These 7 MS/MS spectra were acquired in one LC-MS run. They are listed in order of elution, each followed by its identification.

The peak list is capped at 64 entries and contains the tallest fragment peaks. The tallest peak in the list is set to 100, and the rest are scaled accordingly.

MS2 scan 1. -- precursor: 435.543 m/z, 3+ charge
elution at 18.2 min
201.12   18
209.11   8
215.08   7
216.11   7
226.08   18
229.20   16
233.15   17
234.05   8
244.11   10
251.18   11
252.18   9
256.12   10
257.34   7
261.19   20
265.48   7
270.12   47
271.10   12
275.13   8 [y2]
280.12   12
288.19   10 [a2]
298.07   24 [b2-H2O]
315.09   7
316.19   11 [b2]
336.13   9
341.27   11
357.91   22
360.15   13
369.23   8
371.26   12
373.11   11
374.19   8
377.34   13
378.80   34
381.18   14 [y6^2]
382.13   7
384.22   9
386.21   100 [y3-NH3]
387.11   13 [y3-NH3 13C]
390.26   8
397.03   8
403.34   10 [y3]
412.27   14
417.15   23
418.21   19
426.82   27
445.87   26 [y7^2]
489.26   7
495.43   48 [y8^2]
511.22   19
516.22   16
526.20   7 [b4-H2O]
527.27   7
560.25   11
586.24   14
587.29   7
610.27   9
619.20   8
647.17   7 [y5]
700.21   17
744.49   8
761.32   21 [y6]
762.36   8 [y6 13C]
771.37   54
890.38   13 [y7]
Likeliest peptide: EWVENDEQKK, 99%
Mods: none | Elemental formula: C56H85N15O21 | Intensity explained: 32% | Bond coverage: 6 of 9 | Taxon: Bacillus subtilis

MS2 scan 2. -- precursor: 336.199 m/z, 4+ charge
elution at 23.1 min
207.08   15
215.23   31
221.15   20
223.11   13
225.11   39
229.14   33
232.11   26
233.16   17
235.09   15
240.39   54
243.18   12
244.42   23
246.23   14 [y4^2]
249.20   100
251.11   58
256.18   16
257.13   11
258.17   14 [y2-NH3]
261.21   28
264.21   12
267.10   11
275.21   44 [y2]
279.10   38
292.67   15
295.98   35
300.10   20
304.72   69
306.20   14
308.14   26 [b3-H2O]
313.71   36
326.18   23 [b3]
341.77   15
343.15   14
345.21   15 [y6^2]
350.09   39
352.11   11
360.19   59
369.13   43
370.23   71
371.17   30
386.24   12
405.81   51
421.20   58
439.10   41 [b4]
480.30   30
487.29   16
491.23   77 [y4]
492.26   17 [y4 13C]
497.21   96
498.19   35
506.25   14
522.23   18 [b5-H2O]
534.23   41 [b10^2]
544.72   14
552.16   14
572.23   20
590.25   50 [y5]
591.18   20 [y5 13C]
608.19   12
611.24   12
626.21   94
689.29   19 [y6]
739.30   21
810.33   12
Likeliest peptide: TSHITIVVSEKK, 99%
Mods: none | Elemental formula: C59H104N16O19 | Intensity explained: 21% | Bond coverage: 6 of 11 | Taxon: Bacillus subtilis

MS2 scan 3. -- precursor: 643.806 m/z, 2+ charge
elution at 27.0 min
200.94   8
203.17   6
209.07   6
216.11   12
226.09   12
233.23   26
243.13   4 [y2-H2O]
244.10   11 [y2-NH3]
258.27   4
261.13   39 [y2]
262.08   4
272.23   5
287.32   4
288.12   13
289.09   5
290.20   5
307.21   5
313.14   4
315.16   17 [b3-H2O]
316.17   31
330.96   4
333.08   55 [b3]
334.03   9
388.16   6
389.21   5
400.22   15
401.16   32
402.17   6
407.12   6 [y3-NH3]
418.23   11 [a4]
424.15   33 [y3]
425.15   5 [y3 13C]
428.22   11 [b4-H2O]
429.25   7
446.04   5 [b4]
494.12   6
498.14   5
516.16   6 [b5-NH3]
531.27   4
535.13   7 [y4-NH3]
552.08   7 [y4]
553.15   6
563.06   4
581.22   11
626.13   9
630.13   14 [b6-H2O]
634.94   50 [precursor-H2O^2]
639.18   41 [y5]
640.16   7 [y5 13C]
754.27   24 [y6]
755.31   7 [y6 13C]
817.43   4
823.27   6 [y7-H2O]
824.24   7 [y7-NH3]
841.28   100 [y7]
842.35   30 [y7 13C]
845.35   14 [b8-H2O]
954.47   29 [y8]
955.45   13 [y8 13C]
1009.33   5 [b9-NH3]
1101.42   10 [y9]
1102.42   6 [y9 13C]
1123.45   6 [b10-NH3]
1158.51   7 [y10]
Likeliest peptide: QGFISDSQYNK, 99%
Mods: none | Elemental formula: C56H83N15O20 | Intensity explained: 68% | Bond coverage: 9 of 10 | Taxon: Bacillus subtilis

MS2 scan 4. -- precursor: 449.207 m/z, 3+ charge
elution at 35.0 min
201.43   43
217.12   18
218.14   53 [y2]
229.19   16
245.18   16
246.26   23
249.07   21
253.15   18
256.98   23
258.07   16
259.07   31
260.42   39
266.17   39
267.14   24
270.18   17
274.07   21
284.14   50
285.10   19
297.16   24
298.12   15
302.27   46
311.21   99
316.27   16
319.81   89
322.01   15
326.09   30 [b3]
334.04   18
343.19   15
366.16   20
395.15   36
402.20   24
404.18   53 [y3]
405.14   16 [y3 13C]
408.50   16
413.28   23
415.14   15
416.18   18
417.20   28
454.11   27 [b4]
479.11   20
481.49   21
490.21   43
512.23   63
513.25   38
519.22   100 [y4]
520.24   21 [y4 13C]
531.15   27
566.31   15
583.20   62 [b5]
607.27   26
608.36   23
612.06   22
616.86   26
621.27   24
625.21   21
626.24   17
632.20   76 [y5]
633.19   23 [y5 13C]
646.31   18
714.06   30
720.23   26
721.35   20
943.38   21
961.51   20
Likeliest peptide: GMHQEMLDWAK, 99%
Mods: none | Elemental formula: C58H88N16O17S2 | Intensity explained: 24% | Bond coverage: 7 of 10 | Taxon: Bacillus subtilis

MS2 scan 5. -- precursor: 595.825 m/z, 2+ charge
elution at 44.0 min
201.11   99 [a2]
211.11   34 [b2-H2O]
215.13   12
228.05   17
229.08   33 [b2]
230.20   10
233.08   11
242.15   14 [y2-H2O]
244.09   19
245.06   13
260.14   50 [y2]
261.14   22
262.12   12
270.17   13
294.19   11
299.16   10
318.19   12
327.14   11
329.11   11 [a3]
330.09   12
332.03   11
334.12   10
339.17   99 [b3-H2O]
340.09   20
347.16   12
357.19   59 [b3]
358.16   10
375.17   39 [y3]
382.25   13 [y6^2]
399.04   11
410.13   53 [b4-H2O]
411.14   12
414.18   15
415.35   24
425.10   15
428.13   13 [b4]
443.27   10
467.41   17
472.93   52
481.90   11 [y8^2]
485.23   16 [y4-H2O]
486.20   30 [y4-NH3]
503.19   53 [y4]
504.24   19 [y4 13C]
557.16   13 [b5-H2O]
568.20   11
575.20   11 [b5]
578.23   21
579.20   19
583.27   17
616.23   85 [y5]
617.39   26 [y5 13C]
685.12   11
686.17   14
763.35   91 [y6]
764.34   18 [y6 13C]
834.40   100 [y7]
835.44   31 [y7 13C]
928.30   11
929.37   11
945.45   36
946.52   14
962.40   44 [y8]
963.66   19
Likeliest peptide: EVQAFLQDLK, 99%
Mods: none | Elemental formula: C54H87N13O17 | Intensity explained: 64% | Bond coverage: 7 of 9 | Taxon: Bacillus subtilis

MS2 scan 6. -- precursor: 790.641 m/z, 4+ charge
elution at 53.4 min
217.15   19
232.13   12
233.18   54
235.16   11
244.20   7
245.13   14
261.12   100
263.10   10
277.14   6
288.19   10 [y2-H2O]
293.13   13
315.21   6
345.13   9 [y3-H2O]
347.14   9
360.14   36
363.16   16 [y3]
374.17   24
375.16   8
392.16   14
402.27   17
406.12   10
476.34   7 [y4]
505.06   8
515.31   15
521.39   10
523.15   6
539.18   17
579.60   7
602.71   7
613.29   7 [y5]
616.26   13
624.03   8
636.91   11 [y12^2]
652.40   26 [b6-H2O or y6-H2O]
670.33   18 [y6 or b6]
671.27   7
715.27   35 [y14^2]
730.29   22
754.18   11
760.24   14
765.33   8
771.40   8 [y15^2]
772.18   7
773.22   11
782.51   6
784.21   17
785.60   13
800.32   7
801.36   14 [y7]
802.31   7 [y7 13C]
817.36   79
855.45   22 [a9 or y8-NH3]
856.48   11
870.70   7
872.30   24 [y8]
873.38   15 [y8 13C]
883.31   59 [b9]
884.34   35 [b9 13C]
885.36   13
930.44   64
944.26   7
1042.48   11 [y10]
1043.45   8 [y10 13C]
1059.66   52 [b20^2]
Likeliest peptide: EAIREAGGVPFEFNTIGVDDGIAMGHIGMR, 90%
Mods: none | Elemental formula: C137H215N39O43S2 | Intensity explained: 34% | Bond coverage: 10 of 29 | Taxon: Bacillus subtilis

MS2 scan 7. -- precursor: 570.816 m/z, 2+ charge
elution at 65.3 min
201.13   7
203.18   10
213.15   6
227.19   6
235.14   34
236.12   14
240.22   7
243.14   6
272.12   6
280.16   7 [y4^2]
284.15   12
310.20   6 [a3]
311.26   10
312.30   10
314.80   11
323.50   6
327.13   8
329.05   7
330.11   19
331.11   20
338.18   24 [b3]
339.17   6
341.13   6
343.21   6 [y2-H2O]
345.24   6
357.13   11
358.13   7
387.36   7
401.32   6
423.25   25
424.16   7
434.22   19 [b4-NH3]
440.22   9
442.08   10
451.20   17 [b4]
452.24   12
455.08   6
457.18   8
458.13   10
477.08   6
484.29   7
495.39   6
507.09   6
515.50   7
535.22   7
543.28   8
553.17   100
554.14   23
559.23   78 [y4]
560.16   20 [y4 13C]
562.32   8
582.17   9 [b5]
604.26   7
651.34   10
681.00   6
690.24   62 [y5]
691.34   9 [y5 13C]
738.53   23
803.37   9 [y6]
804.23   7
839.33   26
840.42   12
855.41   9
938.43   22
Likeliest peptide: (pyro)-QLLIMPTWR, 90%
Mods: cyclisation to pyroglutamate on the N-terminus | Elemental formula: C54H85N13O12S | Intensity explained: 30% | Bond coverage: 3 of 8 | Taxon: Bacillus subtilis

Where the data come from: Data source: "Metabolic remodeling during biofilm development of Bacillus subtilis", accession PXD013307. Species sampled: Bacillus subtilis subsp. subtilis NCIB 3610 = ATCC 6051 = DSM 10. Conditions of this sample: strain: NCIB 3610; material: pellicle biofilm cells; time: 32 h. The proteins had been digested by trypsin. For these spectra the fragmentation method was HCD. Expect fragment mass errors of up to 0.5 m/z.